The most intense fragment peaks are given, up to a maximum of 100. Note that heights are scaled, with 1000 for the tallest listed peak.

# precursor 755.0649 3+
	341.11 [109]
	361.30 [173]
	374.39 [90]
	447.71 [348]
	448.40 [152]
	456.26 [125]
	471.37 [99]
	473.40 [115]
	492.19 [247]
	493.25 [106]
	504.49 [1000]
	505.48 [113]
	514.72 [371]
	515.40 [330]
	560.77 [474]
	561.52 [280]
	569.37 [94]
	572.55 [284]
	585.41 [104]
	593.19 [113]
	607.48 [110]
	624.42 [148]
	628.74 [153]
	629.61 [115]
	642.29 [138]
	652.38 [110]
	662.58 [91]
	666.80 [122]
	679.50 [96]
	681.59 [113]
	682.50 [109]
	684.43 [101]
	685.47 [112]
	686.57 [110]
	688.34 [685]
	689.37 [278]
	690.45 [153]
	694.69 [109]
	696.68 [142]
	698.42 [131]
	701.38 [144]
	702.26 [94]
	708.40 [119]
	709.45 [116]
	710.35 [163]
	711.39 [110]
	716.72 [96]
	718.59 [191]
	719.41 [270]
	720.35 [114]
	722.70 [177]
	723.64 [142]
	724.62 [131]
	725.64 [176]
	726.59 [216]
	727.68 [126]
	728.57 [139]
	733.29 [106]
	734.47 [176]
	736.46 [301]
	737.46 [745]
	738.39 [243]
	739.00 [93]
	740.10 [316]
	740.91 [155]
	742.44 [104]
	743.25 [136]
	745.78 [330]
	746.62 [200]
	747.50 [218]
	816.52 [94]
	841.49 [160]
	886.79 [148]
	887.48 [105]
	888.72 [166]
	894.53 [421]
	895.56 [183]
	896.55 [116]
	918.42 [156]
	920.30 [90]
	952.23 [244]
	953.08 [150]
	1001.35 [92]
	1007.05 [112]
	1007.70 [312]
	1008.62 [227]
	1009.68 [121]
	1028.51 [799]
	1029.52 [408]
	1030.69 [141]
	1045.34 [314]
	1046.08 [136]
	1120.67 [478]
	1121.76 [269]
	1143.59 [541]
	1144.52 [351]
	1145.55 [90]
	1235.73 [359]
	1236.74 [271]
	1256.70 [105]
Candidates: {"[+229.1629]-LVSM[+15.9949]AFLIDPDQPVMWR": "99%"}
Modifications: a TMT 6/10/11-plex tag on the N-terminus and oxidation on M4 | Formula: C101[13C]4H164N23[15N]O27S2 | Explained intensity: 42%
Peak identities: 361.30 -> y(2) | 492.19 -> y(3) | 493.25 -> y(3)+i | 514.72 -> y(8)^2 | 560.77 -> b(8)^2 | 572.55 -> y(9)^2 | 628.74 -> y(10)^2 | 685.47 -> y(11)^2 | 688.34 -> y(5) | 689.37 -> y(5)+i | 747.50 -> b(5) | 816.52 -> y(6) | 886.79 -> b(14)^2 | 894.53 -> b(6) | 895.56 -> b(6)+i | 952.23 -> b(15)^2 or y(16)-H2O^2 | 1007.70 -> b(7) | 1008.62 -> b(7)+i | 1028.51 -> y(8) | 1029.52 -> y(8)+i | 1045.34 -> b(16)^2 | 1120.67 -> b(8) | 1121.76 -> b(8)+i | 1143.59 -> y(9) | 1144.52 -> y(9)+i | 1235.73 -> b(9) | 1236.74 -> b(9)+i | 1256.70 -> y(10)

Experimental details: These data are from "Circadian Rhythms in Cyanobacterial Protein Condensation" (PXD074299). Sample organism: Synechococcus elongatus PCC 7942 = FACHB-805. The sample: strain: PCC 7942; time: dawn; extract: soluble supernatant fraction. Digestion: trypsin. How were the spectra acquired? On Orbitrap Fusion Lumos, using CID. Fragment tolerance: 0.5 m/z.